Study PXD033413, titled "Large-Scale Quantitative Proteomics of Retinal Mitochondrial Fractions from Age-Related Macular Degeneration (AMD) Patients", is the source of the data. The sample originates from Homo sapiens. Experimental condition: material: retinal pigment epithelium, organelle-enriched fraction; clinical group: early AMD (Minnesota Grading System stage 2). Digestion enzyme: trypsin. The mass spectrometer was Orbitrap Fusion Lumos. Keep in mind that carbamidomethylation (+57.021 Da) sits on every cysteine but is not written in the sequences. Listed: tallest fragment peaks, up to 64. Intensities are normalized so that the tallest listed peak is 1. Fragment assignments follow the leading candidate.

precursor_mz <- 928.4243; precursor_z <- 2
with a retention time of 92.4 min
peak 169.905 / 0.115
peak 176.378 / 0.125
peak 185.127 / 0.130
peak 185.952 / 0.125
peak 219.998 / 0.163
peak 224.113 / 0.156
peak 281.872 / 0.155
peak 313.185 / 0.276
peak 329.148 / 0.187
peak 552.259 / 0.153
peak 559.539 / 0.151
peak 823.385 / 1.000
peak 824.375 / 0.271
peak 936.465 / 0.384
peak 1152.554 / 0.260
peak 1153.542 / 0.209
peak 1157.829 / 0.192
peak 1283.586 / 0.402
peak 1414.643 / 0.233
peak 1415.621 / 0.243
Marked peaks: y4 552.259; y7 +PSS 823.385; y8 +L 936.465; y10 +TD 1152.554; y11 +M 1283.586; y12 +M 1414.643; b2 +LA 185.127; b3 +Q 313.185; int(AQE) 329.148
Ranked matches:
1) LAQEMMTDLPSSFEEK: 99%
Chemical formula: C79H126N18O29S2; Cleavages seen: 8 of 15; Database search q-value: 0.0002; Source protein: Sterol carrier protein 2 (SCP2, P22307); Location: 255-270; Taxon: Homo sapiens; Termini: one end was not made by the enzyme; Stretches of unproven order: L1-A2, T7-D8, P10-S12, F13-K16